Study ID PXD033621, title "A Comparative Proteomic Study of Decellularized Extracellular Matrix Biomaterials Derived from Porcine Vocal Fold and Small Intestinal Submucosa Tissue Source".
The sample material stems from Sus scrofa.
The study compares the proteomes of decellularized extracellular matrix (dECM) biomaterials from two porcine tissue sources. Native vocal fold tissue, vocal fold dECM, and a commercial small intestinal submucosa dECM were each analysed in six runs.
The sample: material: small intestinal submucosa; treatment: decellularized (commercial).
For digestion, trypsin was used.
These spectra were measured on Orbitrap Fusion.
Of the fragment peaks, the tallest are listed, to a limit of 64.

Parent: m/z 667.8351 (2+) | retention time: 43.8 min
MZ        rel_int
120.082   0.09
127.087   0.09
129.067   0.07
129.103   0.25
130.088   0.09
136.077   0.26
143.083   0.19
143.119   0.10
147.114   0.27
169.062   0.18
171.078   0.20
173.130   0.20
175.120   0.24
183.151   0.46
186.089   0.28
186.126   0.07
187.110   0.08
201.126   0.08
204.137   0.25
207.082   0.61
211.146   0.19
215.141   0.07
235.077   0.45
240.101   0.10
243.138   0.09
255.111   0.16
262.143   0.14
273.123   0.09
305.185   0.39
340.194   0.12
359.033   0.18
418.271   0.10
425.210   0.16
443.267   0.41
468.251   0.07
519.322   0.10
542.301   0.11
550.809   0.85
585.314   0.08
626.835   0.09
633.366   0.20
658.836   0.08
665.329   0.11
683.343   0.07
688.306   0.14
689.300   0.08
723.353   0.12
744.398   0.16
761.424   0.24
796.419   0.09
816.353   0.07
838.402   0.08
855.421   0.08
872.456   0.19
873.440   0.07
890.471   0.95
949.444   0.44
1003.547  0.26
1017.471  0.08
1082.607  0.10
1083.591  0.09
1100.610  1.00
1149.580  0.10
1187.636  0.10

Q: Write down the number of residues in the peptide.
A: The peptide has 12 residues.

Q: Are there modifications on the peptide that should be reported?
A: Yes. Present: oxidation on M1.

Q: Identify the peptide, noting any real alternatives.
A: M[+15.9949]SPIEQNTLTGK, near certain, 99%

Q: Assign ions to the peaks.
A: 1100.610 = y10+, 890.471 = y8+, 550.809 = y10++, 207.082 = a2+, 183.151 = int. PI-CO, 235.077 = b2+, 305.185 = y3+, 147.114 = y1+, 1003.547 = y9+, 129.103 = y1-H2O+, 204.137 = y2+, 761.424 = y7+, 633.366 = y6+, 171.078 = b2-CH4SO+, 872.456 = y8-H2O+, 211.146 = int. PI, 744.398 = y7-NH3+, 542.301 = y10-NH3++, 1187.636 = y11+, 519.322 = y5+, 418.271 = y4+, 1082.607 = y10-H2O+, 1083.591 = y10-NH3+, 243.138 = int. IE, 130.088 = y1-NH3+, 187.110 = y2-NH3+, 658.836 = p-H2O++, 585.314 = y11-H2O++, 215.141 = int. TL, 873.440 = y8-NH3+, 186.126 = y2-H2O+, 683.343 = int. PIEQNT, 468.251 = int. PIEQ, 816.353 = b7+

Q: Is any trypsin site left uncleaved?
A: None present.

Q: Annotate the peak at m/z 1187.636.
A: For m/z 1187.636, the assignment is y11+: the last 11 residues (SPIEQNTLTGK), charge 1+.